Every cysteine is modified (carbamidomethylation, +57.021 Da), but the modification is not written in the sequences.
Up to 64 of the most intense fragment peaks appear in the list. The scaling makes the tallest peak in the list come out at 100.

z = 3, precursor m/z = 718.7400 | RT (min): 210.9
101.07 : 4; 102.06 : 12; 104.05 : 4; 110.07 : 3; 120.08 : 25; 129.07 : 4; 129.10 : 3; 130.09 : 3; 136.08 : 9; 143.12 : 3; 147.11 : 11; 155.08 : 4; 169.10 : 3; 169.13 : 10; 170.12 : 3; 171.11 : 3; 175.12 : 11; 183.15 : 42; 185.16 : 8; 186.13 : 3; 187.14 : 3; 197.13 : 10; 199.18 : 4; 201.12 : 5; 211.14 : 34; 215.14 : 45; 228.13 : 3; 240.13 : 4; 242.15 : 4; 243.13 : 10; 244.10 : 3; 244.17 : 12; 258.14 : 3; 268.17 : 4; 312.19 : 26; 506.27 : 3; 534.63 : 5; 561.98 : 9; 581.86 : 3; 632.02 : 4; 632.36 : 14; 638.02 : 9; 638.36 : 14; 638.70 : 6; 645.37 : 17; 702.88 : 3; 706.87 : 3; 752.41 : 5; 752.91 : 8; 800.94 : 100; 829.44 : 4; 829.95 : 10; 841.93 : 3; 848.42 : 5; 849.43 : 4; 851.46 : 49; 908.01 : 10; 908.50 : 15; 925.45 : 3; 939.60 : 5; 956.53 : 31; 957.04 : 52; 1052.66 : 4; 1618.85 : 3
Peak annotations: 175.12 is y1 +R; 645.37 is y11^2; 702.88 is y12^2 +D; 752.41 is y13^2 +V; 800.94 is y14^2 +P; 851.46 is y15^2 +T; 908.01 is y16^2 +L; 956.53 is y17^2 +P; 638.02 is y17^3; 243.13 is b2 +EI; 102.06 is a1; 215.14 is a2; 312.19 is a3; 169.13 is int PV-CO; 183.15 is int IP-CO; 197.13 is int PV; 201.12 is int LS; 211.14 is int IP; 101.07 is immonium Q; 120.08 is immonium F; 638.36 is y17^3 iso1; 752.91 is y13^2 iso1; 908.50 is y16^2 iso1; 957.04 is y17^2 iso1
Top candidate: EIPLTPVDQAAFLSEVLRR [0.90]
Mods: none; Theoretical neutral mass: 2153.1845 Da; Precursor mass error: +6.4 ppm; Intensity explained: 74%; Cleavages seen: 8 of 18; Source protein: KICSTOR complex protein SZT2 (SZT2, Q5T011)

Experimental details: Biological source: Homo sapiens. The peptides come from proteins digested with trypsin. How were the ions fragmented? By HCD.